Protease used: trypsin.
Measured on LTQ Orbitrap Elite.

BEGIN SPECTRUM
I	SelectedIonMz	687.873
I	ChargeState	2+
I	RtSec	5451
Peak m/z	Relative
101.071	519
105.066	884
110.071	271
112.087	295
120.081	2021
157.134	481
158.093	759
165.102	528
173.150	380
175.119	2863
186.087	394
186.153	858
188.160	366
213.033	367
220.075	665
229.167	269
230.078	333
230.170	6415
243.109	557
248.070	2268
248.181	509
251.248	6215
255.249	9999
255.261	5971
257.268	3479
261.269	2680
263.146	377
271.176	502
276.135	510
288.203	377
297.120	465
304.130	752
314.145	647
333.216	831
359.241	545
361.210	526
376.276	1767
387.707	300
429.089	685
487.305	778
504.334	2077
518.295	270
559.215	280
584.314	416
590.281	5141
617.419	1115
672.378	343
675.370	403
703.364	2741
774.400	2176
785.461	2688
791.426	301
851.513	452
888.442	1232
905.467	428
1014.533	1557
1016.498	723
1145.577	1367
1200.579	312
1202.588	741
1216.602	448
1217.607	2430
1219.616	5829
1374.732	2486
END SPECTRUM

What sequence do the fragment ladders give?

Precursor at m/z 687.873 and 2+, hence neutral mass 1373.731 Da.

y ladder, read from the C-terminal end, beginning with water plus a proton (19.018):
y1 175.119: +156.101 = R
y2 288.203: +113.084 = L/I
y3 359.241: +71.038 = A
y? 672.378: +313.137 = a gap, not read here
y? 785.461: +113.083 = L/I
y? 1014.533: +229.072 = a gap that may be D + N (this step gives no order)
What remains between the final y ion and the whole peptide (MH+)? 360.21 = M with the terminal +229.16

The b ions, taken from the N-terminus, build up from a proton (1.007):
b1 361.210: +360.203 = M with the terminal +229.16
b? 590.281: +229.071 = a gap that may be D + N (this step gives no order)
b? 703.364: +113.083 = L/I
b? 774.400: +71.036 = A
b? 888.442: +114.042 = N
b? 1016.498: +128.056 = Q
Remainder from the last b ion to MH+ minus water: 340.23 = a gap, not read here

Putting the steps together: [+229.1629]-M[gap 229.071]LANQALR. This is not a full sequence. L is written for L/I.

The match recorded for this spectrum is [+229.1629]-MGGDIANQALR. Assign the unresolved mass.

229.071 = GGD (calculated 229.070)
Total: 1373.729 Da calculated, 1373.731 Da from the precursor.

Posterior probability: 99%
Fragment ions: 230.17 is tag ion, 590.28 is b4, 175.12 is y1, 703.36 is b5, 785.46 is y7, 1374.73 is p, 774.40 is b6, 1014.53 is y10, 888.44 is b7, 333.22 is a1, 158.09 is y1-NH3, 1016.50 is b8, 314.15 is internal-ANQ, 359.24 is y3, 361.21 is b1, 101.07 is immonium Q, 271.18 is y2-NH3, 584.31 is y5-NH3, 675.37 is a5, 288.20 is y2, 672.38 is y6, 230.08 is internal-GGD, 112.09 is immonium R-NH3